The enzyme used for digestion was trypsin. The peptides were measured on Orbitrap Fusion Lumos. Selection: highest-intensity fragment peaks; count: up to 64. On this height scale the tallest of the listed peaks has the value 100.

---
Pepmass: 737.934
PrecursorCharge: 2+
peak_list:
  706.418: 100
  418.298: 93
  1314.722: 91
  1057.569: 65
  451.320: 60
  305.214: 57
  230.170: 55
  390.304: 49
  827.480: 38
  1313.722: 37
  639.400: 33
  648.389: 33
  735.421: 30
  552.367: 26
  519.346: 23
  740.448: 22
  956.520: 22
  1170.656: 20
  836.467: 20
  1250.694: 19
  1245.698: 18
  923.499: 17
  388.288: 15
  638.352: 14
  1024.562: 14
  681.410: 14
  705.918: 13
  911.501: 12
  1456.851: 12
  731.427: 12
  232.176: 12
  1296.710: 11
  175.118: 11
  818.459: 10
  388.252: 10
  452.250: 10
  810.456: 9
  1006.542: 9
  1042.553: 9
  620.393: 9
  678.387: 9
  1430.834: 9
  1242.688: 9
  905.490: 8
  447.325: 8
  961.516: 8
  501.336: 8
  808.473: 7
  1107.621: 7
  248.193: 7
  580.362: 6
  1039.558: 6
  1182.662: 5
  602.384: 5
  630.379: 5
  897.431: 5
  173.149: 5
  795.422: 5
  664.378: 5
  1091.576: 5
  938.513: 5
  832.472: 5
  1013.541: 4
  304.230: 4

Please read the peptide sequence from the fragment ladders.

With a charge of 2+, the precursor at m/z 737.934 amounts to 1473.853 Da as a neutral molecule.

With water plus a proton (19.018) as the starting point, the y ladder from the C-terminus reads:
y1 451.320: +432.302 = K(+304.21)
y2 552.367: +101.047 = T
y3 639.400: +87.033 = S
y4 740.448: +101.048 = T
y5 827.480: +87.032 = S
y6 956.520: +129.040 = E
y7 1057.569: +101.049 = T
What remains between the final y ion and the whole peptide (MH+)? 417.29 = L/I with the terminal +304.21

The b ions, taken from the N-terminus, build up from a proton (1.007):
b1 418.298: +417.291 = L/I with the terminal +304.21
b2 519.346: +101.048 = T
b3 648.389: +129.043 = E
b4 735.421: +87.032 = S
b5 836.467: +101.046 = T
b6 923.499: +87.032 = S
Interval from the last b ion to the full peptide (MH+ less H2O): 533.35 = a gap consistent with K(+304.21) + T

The peptide [+304.2071]-ITESTSTK[+304.2071] is the match, with a theoretical mass of 1473.854 Da. Caveat: nothing in these steps tells L from I.

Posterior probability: 99%
Annotation: 305.21 = tag ion; 390.30 = a1; 418.30 = b1; 451.32 = y1; 501.34 = b2-H2O; 519.35 = b2; 552.37 = y2; 620.39 = a3; 630.38 = b3-H2O; 639.40 = y3; 648.39 = b3; 735.42 = b4; 740.45 = y4; 808.47 = a5; 810.46 = y5-NH3; 818.46 = b5-H2O; 827.48 = y5; 836.47 = b5; 905.49 = b6-H2O; 923.50 = b6; 938.51 = y6-H2O; 956.52 = y6; 1006.54 = b7-H2O; 1039.56 = y7-H2O; 1057.57 = y7